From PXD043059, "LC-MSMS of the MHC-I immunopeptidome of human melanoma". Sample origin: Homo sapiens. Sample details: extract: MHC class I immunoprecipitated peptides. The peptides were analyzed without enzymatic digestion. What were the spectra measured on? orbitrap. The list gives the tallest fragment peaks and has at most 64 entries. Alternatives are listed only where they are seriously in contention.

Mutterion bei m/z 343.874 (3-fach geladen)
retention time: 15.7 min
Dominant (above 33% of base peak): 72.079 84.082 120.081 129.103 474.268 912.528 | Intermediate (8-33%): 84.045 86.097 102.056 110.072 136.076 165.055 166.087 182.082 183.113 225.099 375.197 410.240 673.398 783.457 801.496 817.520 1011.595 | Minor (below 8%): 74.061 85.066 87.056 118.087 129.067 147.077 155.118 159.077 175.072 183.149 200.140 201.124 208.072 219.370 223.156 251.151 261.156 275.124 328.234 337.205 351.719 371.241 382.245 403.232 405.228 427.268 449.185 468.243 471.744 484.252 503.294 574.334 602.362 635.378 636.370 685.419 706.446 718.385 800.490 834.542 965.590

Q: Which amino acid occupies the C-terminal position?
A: Residue: valine (V).

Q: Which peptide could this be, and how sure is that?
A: EVKAKAREV (99%)

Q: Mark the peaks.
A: 72.079 (imm(V)), 84.045 (imm(E-H2O)), 84.082 (imm(K-NH3)), 102.056 (a1), 118.087 (y1), 201.124 (a2), 328.234 (int(KAK)), 337.205 (y6^2), 403.232 (y3), 410.240 (b4-H2O), 474.268 (y4), 602.362 (y5), 673.398 (y6), 801.496 (y7), 912.528 (b8)

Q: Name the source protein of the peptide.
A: Armadillo repeat-containing X-linked protein 4 (ARMCX4, Q5H9R4), residues 134 to 142.

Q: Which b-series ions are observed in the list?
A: b8.